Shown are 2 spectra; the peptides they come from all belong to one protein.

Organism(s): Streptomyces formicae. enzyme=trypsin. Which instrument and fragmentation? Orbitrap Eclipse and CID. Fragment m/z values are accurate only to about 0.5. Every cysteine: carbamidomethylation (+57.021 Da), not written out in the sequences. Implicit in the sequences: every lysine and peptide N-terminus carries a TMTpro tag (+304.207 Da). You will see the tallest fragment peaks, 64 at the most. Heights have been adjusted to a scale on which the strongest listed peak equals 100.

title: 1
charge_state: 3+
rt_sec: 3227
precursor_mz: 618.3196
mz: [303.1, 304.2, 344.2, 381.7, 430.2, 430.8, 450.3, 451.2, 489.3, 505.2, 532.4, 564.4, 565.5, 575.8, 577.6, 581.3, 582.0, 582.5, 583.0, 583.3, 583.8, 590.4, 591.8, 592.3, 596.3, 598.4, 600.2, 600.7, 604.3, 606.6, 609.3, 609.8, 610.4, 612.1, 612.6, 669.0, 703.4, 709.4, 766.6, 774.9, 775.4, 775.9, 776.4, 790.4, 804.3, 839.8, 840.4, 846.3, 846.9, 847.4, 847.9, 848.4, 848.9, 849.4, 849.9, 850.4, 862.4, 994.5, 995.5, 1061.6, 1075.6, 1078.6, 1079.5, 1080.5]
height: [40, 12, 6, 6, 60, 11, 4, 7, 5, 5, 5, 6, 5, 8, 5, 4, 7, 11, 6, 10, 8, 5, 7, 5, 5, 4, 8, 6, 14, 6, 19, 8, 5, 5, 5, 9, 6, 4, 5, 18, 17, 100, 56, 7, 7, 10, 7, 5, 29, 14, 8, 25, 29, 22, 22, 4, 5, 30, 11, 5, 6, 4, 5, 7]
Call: RPEGDGFSVSVDGAR (very strong, 99%)
Fragment ions:
303.1 → y3
604.3 → y6
703.4 → y7
790.4 → y8
994.5 → y10
430.2 → b5 2+
532.4 → b7 2+
575.8 → b8 2+
669.0 → b10 2+
775.9 → b12 2+
839.8 → b14 2+
995.5 → y10 M+1

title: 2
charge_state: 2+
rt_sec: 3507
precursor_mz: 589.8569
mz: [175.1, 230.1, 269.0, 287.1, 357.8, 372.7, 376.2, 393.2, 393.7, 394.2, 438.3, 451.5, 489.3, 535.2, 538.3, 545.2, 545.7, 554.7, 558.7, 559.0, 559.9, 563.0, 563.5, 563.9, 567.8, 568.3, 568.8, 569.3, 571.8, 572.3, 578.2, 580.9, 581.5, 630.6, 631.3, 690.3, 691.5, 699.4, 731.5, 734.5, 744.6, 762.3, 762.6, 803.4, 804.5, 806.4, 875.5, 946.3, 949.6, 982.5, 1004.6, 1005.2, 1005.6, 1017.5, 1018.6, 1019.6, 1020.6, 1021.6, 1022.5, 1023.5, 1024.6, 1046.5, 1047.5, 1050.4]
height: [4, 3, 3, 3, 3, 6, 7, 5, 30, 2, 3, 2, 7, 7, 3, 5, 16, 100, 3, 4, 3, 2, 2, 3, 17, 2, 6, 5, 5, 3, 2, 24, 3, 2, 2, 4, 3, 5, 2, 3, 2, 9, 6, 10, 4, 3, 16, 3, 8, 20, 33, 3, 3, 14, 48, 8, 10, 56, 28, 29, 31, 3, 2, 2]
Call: ALTTAIER (very strong, 99%)
Fragment ions:
175.1 → y1
690.3 → y6
803.4 → y7
376.2 → b1
489.3 → b2
762.3 → b5
875.5 → b6
1004.6 → b7
287.1 → y2-NH3
734.5 → a5
393.7 → y7-H2O 2+ or y7-NH3 2+
580.9 → precursor-H2O 2+
804.5 → y7 M+1

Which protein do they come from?
VWFA domain-containing protein (KY5_2877c, A0A291Q8T5).

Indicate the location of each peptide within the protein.
RPEGDGFSVSVDGAR (123-137), ALTTAIER (510-517).

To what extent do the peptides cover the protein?
The peptides cover 23 of the 524 residues, i.e. 4%.